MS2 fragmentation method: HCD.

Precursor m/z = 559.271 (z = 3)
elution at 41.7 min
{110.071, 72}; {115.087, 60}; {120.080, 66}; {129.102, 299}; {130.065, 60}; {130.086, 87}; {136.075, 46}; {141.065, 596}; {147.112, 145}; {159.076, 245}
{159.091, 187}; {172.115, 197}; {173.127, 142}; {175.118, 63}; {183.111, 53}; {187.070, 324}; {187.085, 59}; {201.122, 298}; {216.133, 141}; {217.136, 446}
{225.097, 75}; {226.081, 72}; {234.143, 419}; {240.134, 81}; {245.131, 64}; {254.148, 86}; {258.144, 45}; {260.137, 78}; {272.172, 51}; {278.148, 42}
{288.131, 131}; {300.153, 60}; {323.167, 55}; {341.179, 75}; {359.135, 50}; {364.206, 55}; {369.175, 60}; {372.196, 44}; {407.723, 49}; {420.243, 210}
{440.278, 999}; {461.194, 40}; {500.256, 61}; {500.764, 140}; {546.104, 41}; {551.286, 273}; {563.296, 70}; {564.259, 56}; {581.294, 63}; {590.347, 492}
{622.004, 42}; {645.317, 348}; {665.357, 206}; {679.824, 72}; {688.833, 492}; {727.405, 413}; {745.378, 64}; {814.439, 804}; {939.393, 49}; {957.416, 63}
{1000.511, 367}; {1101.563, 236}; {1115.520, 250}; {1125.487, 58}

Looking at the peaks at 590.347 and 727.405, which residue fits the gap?
The match is histidine (H): gap 137.058, residue mass 137.059.

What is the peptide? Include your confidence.
  ADLSGMTWSHGLSVSK, 99%

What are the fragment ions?
- imm(H), 110.071
- y1-H2O, 129.102
- y1-NH3, 130.086
- y1, 147.112
- a2, 159.076
- imm(W), 159.091
- int(LS-CO), 173.127
- int(LS-H2O), 183.111
- b2, 187.070
- int(LS), 201.122
- y2-H2O, 216.133
- int(SH), 225.097
- y2, 234.143
- int(LSG-H2O), 240.134
- int(LSG), 258.144
- int(TW-CO), 260.137
- int(TW), 288.131
- b3, 300.153
- y7++, 364.206
- b4-H2O, 369.175
- y8++, 407.723
- y4, 420.243
- y9++, 500.764
- y10++, 551.286
- y6, 590.347
- y12++, 645.317
- y13-H2O++, 679.824
- y13++, 688.833
- y7, 727.405
- y14++, 745.378
- y8, 814.439
- y9, 1000.511
- y10, 1101.563

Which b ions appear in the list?
b2 and b3.

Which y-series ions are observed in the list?
y1, y2, y4, y6, y7, y8, y9, y10, y12, y13 and y14.